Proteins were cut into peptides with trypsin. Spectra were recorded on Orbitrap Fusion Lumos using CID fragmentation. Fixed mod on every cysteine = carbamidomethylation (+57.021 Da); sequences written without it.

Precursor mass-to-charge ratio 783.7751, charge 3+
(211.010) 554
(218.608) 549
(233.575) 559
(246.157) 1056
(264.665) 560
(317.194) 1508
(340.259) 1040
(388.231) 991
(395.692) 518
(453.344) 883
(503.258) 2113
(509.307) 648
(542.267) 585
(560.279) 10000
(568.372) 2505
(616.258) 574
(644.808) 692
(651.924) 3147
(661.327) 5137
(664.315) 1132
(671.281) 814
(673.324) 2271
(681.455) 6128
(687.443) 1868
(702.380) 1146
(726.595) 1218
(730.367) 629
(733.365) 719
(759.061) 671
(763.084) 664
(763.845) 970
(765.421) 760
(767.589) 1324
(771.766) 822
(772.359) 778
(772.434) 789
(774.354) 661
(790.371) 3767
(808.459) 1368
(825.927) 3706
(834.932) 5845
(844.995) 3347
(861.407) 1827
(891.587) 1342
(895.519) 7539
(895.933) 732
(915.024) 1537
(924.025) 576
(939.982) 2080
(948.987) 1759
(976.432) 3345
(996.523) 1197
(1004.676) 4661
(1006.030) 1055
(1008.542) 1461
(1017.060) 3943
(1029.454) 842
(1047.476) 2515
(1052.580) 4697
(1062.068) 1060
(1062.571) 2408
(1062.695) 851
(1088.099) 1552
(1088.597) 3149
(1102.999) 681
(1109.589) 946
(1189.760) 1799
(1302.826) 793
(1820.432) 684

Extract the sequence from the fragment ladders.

The precursor has m/z 783.7751 and charge 3+, which gives a neutral mass of 2348.303 Da.

Stepping through the y ions from the C-terminus, beginning from water plus a proton (19.018):
y2 246.157: +227.139 = a gap consistent with A + R, or L/I + N, or Q + V
y3 317.194: +71.037 = A
y4 388.231: +71.037 = A
y5 503.258: +115.027 = D
y6 560.279: +57.021 = G
y7 661.327: +101.048 = T
y8 790.371: +129.044 = E
y9 861.407: +71.036 = A
y10 976.432: +115.025 = D
y11 1047.476: +71.044 = A
Taking the last y ion from MH+ leaves 1301.83 = a stretch that the mass alone does not identify

b ions: N-terminus first, starting mass one proton (1.007):
b 340.259: +339.252 = a stretch that the mass alone does not identify
b 453.344: +113.085 = L/I
b 568.372: +115.028 = D
b 681.455: +113.083 = L/I
b 891.587: +210.132 = a gap consistent with L/I + P
b 1004.676: +113.089 = L/I
b 1189.760: +185.084 = a gap consistent with A + N, or G + Q

Across the two ladders, b 1189.760 to the complement of y 1047.476: 113.08 = L/I

These singly charged ions give only part of the sequence: <339.252>LDL<210.132>L<185.084>LADAETGDAA<227.139>. Leu and Ile weigh the same, so both are written L.

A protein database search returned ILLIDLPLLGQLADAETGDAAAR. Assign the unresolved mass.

339.252 Da is ILL, whose residues add up to 339.252.
210.132 Da is PL, whose residues add up to 210.137.
185.084 Da is GQ, whose residues add up to 185.080.
227.139 Da is AR, whose residues add up to 227.138.
Its calculated mass is 2348.295 Da, and the precursor gives 2348.303.

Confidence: firm
Peaks accounted for: {"y2": 246.157, "y3": 317.194, "b3": 340.259, "y4": 388.231, "y8^2+": 395.692, "b4": 453.344, "y5": 503.258, "int PLLGQ": 509.307, "y6-H2O": 542.267, "y6": 560.279, "b5": 568.372, "y13^2+": 644.808, "y7": 661.327, "y14-H2O^2+": 664.315, "y14^2+": 673.324, "b6": 681.455, "y8-H2O": 772.359, "y8": 790.371, "y17-H2O^2+": 825.927, "y17^2+": 834.932, "y9": 861.407, "b8": 891.587, "y19-H2O^2+": 939.982, "y19^2+": 948.987, "y10": 976.432, "y20-H2O^2+": 996.523, "b9": 1004.676, "y11-H2O": 1029.454, "y11": 1047.476, "y21^2+": 1062.068, "y21^2+ M+1": 1062.571, "b11": 1189.760}